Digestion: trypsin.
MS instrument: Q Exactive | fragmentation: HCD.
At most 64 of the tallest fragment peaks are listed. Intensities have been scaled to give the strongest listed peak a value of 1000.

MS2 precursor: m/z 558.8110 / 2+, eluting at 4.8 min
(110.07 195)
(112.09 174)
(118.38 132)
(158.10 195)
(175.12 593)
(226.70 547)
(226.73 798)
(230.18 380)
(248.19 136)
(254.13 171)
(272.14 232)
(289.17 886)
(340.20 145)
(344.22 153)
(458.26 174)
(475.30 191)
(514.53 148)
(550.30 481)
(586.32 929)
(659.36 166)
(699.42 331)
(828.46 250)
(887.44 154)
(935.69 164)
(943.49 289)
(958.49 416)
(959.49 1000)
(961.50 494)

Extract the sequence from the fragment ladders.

The precursor appears at m/z 558.8110 with charge 2+; its neutral mass is 1115.607 Da.

y series, C-terminal end first, starting from the mass of water plus a proton (19.018):
y1 175.12: +156.10 = R
y2 289.17: +114.05 = N
y ion 659.36: +370.19 = a gap that this step does not resolve
Subtracting the last y ion from MH+: 457.25 = a gap that may be D + L/I, or E + V, or M + P, or N + N, after taking off the terminal +229.16 (this step gives no order)

b series | from N-terminus | start H+ (1.007):
b1 344.22: +343.21 = N with the terminal +229.16
b2 458.26: +114.04 = N
b3 586.32: +128.06 = Q
b4 699.42: +113.10 = L/I
b5 828.46: +129.04 = E
From: last b ion; to: whole peptide (MH+ - H2O); difference: 270.14 = a gap that may be N + R (this step gives no order)

The matched sequence, [+229.1629]-NNQIENR, has a theoretical mass of 1115.589 Da. Note that the steps do not separate L from I.

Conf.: confident
Fragment annotation:
- b3, 586.32
- y2, 289.17
- y1, 175.12
- precursor-NH3++, 550.30
- cleaved tag, 230.18
- b4, 699.42
- b5, 828.46
- y2-NH3, 272.14
- y1-NH3, 158.10
- R-NH3 immonium, 112.09
- b2, 458.26
- y5, 659.36
- b1, 344.22